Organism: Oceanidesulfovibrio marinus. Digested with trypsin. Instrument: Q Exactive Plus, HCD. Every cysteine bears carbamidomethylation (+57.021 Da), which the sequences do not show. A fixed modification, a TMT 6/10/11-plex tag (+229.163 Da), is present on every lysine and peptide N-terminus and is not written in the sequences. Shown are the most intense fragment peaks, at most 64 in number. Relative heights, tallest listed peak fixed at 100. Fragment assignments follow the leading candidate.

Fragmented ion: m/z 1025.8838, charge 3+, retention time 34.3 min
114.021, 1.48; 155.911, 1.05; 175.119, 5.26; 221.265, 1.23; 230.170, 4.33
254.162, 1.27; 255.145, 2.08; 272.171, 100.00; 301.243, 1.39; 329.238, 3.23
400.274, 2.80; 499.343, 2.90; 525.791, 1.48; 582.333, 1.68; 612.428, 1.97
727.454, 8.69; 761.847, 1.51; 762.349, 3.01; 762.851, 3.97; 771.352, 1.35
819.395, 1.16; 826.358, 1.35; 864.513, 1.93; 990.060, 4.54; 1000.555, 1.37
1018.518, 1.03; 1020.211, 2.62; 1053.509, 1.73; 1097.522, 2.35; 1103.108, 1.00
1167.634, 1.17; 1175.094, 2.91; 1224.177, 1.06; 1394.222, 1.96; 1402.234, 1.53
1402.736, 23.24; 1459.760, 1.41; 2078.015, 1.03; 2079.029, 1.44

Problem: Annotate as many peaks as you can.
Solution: 175.119 y1 +R, 272.171 y2 +P, 1097.522 y9, 1175.094 y18²⁺, 329.238 b1 +V, 400.274 b2 +A, 499.343 b3 +V, 612.428 b4 +L, 727.454 b5 +D, 864.513 b6 +H, 525.791 b8²⁺ +GE, 582.333 b9²⁺ +L, 990.060 b14²⁺, 1103.108 b16²⁺ +PE, 1167.634 b17²⁺ +E, 1224.177 b18²⁺ +I, 1402.736 b21²⁺ +QND, 254.162 y2-H2O, 255.145 y2-NH3, 1394.222 b21-NH3²⁺, 301.243 a1, 1020.211 precursor-NH3³⁺, 230.170 cleaved tag

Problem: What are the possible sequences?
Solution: VAVLDHGELICQGKPEEIQNDPR
Certainty: firm, 99%

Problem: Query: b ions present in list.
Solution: b1, b2, b3, b4, b5, b6, b8, b9, b14, b16, b17, b18 and b21.

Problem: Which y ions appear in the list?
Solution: y1, y2, y9 and y18.

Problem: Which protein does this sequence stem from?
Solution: ABC transporter ATP-binding protein (E8L03_13480, A0ABX6NGW8), residues 221 to 243 (shared; other genes: 1).